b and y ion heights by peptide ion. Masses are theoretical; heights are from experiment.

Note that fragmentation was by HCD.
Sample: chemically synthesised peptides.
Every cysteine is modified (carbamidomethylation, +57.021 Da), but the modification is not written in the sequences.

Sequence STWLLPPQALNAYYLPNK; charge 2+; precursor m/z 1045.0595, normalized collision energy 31
147.113 27 y1
189.087 29 b2
261.156 60 y2
358.208 484 y3
375.166 674 b3
471.293 79 y4
488.250 409 b4
601.334 43 b5
634.356 57 y5
696.370 92 y12^2
744.896 605 y13^2
797.419 54 y6
868.456 32 y7
923.499 17 b8
982.499 72 y8
1095.583 37 y9
1166.620 43 y10
1294.679 32 y11
1391.732 105 y12
1488.785 999 y13
1601.869 48 y14

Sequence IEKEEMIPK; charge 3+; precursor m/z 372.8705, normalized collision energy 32
122.586 3 y2^2
147.113 302 y1
243.134 33 b2
244.166 999 y2
357.250 55 y3
371.229 26 b3
437.739 38 y7^2
488.290 20 y4
502.260 17 y8^2
617.333 33 y5
746.375 67 y6
760.355 24 b6

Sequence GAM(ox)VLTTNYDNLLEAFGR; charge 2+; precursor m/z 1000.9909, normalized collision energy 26
175.119 61 y1
232.140 245 y2
276.101 637 b3
375.170 514 b4
379.209 199 y3
450.246 339 y4
488.254 363 b5
579.289 259 y5
589.301 164 b6
690.349 59 b7
692.373 231 y6
804.392 24 b8
805.457 70 y7
919.500 159 y8
967.455 40 b9
1034.526 289 y9
1197.590 409 y10
1309.609 51 b12
1311.633 427 y11
1412.680 628 y12
1513.728 999 y13
1626.812 360 y14
1725.881 102 y15

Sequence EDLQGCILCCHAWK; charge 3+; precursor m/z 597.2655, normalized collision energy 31
147.113 240 y1
245.077 372 b2
333.192 208 y2
351.163 80 y5^2
404.229 185 y3
431.178 155 y6^2
487.720 210 y7^2
541.288 127 y4
544.262 234 y8^2
624.278 187 y9^2
652.788 999 y10^2
701.319 267 y5
716.818 154 y11^2
773.360 97 y12^2
861.349 690 y6
974.434 609 y7
1087.518 202 y8
1304.570 74 y10

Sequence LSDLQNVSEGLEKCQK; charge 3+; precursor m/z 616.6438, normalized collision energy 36
147.113 358 y1
201.123 662 b2
275.171 43 y2
316.150 612 b3
431.726 73 y7^2
435.202 438 y3
539.763 93 y9^2
563.297 343 y4
589.298 59 y10^2
646.319 170 y11^2
692.340 254 y5
710.348 85 y12^2
766.891 88 y13^2
862.445 507 y7
867.920 192 y15^2
991.488 264 y8
1078.520 999 y9
1177.588 173 y10
1291.631 238 y11

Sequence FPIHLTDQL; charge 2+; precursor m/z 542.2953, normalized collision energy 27
132.102 462 y1
245.128 126 b2
260.160 168 y2
304.681 14 b5^2
355.205 41 b6^2
358.213 44 b3
375.187 69 y3
412.719 671 b7^2
468.761 231 y8^2
476.235 62 y4
476.748 865 b8^2
495.271 193 b4
589.319 34 y5
608.355 363 b5
709.403 353 b6
726.378 75 y6
824.430 870 b7
839.462 154 y7
936.515 222 y8
952.489 999 b8

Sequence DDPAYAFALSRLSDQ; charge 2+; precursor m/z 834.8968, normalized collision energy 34
147.076 223 y1
231.061 73 b2
262.103 197 y2
328.114 579 b3
349.135 48 y3
399.151 645 b4
462.219 31 y4
562.214 273 b5
618.321 162 y5
633.251 283 b6
705.353 450 y6
719.870 29 y13^2
780.320 73 b7
818.437 432 y7
851.357 62 b8
889.474 683 y8
964.441 20 b9
1036.542 965 y9
1051.473 6 b10
1107.579 999 y10
1207.574 86 b11
1270.643 490 y11
1320.658 39 b12
1341.680 116 y12
1407.690 45 b13
1438.733 35 y13
1522.717 40 b14

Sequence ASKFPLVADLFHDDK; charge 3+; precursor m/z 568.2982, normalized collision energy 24
147.113 95 y1
159.076 39 b2
262.140 402 y2
266.150 27 b5^2
287.171 156 b3
322.692 20 b6^2
331.151 34 y5^2
372.226 164 b7^2
377.167 82 y3
387.693 197 y6^2
407.745 24 b8^2
434.240 312 b4
445.206 91 y7^2
465.258 168 b9^2
480.725 278 y8^2
514.226 241 y4
530.259 155 y9^2
531.293 39 b5
586.801 32 y10^2
635.327 999 y11^2
644.377 505 b6
661.294 396 y5
663.864 45 b12^2
708.862 680 y12^2
721.377 432 b13^2
743.445 234 b7
772.909 216 y13^2
774.378 165 y6
778.891 103 b14^2
814.482 38 b8
816.425 75 y14^2
889.405 307 y7
929.509 217 b9
960.442 512 y8
1059.510 144 y9
1189.662 29 b11

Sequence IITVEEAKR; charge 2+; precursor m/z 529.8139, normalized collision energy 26
175.119 115 y1
227.175 270 b2
328.223 74 b3
374.251 33 y3
416.730 386 y7^2
427.292 9 b4
473.272 171 y8^2
503.294 44 y4
632.336 169 y5
731.405 177 y6
832.452 999 y7
945.536 39 y8

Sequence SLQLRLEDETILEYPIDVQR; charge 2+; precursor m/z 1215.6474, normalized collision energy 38
175.119 439 y1
201.123 50 b2
329.182 191 b3
402.246 999 y3
593.309 62 b10^2
598.367 70 b5
727.410 234 y6
770.914 67 b13^2
840.494 176 b7
890.473 235 y7
955.521 647 b8
1084.563 59 b9
1132.600 162 y9
1185.611 180 b10
1298.695 68 b11
1475.774 164 y12
1540.822 60 b13

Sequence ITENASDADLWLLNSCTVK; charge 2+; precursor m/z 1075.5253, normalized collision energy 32
147.113 173 y1
215.139 272 b2
246.181 85 y2
347.229 148 y3
458.225 167 b4
507.260 251 y4
529.262 327 b5
594.292 546 y5
708.334 979 y6
802.358 71 b8
821.419 879 y7
917.385 71 b9
934.503 999 y8
1030.469 53 b10
1120.582 847 y9
1233.666 327 y10
1348.693 288 y11
1419.730 162 y12
1534.757 193 y13
1621.789 141 y14

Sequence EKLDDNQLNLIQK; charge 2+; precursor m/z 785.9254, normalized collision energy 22
147.113 305 y1
258.145 506 b2
275.171 956 y2
371.229 524 b3
388.255 483 y3
486.256 384 b4
501.340 303 y4
592.301 139 b10^2
601.283 963 b5
615.382 431 y5
648.843 60 b11^2
657.357 109 y11^2
712.873 169 b12^2
715.326 116 b6
721.404 324 y12^2
728.466 344 y6
843.384 131 b7
856.525 196 y7
956.468 220 b8
970.568 999 y8
1070.511 139 b9
1085.595 390 y9
1183.595 307 b10
1200.622 600 y10
1296.679 605 b11
1313.706 785 y11
1424.738 193 b12

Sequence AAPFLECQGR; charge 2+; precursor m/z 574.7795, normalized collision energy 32
143.081 54 b2
175.119 25 y1
232.140 39 y2
240.134 32 b3
360.199 40 y3
381.682 11 y6^2
387.203 16 b4
455.216 34 y7^2
500.287 10 b5
503.742 999 y8^2
520.230 229 y4
539.261 18 y9^2
649.272 469 y5
762.356 809 y6
789.360 2 b7
909.425 467 y7
1006.477 182 y8
1077.515 2 y9